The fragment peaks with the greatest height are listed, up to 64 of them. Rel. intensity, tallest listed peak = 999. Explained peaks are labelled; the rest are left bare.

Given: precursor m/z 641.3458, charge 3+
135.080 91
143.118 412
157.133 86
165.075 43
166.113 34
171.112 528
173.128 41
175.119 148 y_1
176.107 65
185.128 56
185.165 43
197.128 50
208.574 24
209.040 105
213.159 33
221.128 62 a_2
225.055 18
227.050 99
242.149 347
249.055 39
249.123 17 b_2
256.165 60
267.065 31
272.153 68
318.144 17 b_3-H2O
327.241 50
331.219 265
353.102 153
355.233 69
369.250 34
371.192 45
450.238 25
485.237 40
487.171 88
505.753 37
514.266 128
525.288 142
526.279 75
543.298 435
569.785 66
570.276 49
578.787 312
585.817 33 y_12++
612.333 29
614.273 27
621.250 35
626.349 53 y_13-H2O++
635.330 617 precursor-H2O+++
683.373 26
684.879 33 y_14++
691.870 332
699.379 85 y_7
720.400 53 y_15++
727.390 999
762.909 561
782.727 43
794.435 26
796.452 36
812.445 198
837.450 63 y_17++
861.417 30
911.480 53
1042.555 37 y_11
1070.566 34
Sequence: FTSFAVVQSGAKPGAGELR, 90%
Theoretical neutral mass: 1921.0058 Da
Mass error: +5.1 ppm
Intensity explained: 15%
Backbone bonds with an ion: 7 of 18
Observed mass: 1921.016 Da

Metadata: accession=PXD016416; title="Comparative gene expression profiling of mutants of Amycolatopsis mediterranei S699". Biological source: Amycolatopsis mediterranei S699. Experimental condition: material: cells. Digestion: trypsin. These spectra were measured on Q Exactive.